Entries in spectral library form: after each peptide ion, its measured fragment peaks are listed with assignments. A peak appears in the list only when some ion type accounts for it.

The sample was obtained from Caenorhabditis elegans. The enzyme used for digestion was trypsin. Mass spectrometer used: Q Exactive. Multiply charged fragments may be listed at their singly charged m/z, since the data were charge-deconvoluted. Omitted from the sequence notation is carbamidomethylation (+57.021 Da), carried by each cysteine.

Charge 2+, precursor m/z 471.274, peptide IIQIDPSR
175.119 184 y1
199.180 592 a2
227.175 113 b2
242.150 59 IQ internal
342.176 22 y3-NH3
355.230 25 b3
359.203 999 y3
474.228 89 y4
587.313 246 y5
697.363 317 y6-H2O
698.350 131 y6-NH3
715.373 787 y6
Estimated confidence: very high, 99%

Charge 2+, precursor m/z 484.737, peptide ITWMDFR
159.091 283 immonium W
175.120 54 y1
187.144 421 a2
322.187 999 y2
369.156 72 y5-NH3^2+
437.215 56 y3
568.254 246 y4
754.334 611 y5
855.383 215 y6
Estimated confidence: very high, 99%

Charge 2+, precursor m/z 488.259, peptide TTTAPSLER
145.096 37 TA-CO internal
173.091 26 TA internal
173.128 36 SL-CO internal
175.107 188 a2
175.119 63 y1
185.092 113 b2-H2O
201.123 45 SL internal
203.102 149 b2
286.137 182 b3-H2O
357.176 38 b4-H2O
378.206 41 y7-H2O^2+
504.277 51 y4
584.304 39 y5-NH3
601.329 999 y5
773.414 540 y7
Estimated confidence: very high, 99%